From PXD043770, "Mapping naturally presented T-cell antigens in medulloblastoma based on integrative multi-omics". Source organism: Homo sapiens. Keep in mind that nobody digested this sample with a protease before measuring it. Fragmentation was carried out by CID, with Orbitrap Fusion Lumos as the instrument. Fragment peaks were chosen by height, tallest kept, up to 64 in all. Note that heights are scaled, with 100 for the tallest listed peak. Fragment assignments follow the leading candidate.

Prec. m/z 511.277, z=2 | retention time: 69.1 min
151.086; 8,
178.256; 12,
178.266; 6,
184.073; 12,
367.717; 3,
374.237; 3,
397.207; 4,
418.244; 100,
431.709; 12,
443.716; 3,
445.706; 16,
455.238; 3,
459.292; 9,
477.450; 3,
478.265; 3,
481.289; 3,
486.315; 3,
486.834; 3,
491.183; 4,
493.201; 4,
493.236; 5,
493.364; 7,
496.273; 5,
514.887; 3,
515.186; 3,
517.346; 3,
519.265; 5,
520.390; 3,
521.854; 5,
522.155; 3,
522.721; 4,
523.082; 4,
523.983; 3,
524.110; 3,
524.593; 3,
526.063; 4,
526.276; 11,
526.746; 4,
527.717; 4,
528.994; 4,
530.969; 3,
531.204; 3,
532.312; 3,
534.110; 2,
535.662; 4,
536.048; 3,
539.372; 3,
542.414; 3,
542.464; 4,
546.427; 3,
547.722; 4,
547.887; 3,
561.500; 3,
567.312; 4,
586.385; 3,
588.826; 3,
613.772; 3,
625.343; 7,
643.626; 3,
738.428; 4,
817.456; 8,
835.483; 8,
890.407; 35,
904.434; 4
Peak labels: {"y3": 455.238, "y4": 526.276, "y5": 625.343, "y6": 738.428, "y7": 835.483, "y7++": 418.244, "b4": 397.207, "b5": 496.273, "b6": 567.312, "b8": 817.456, "b5-H2O": 478.265}
Proposed sequence: DAPIVAHLW (prob. 0.99)
Modified residues: none
Monoisotopic mass: 1020.5393 Da
Bonds covered: 6 of 8
From protein: Carnitine O-palmitoyltransferase 1, liver isoform (CPT1A, P50416)
Location: 477-485
Species: Homo sapiens
Neutral mass: 1020.539 Da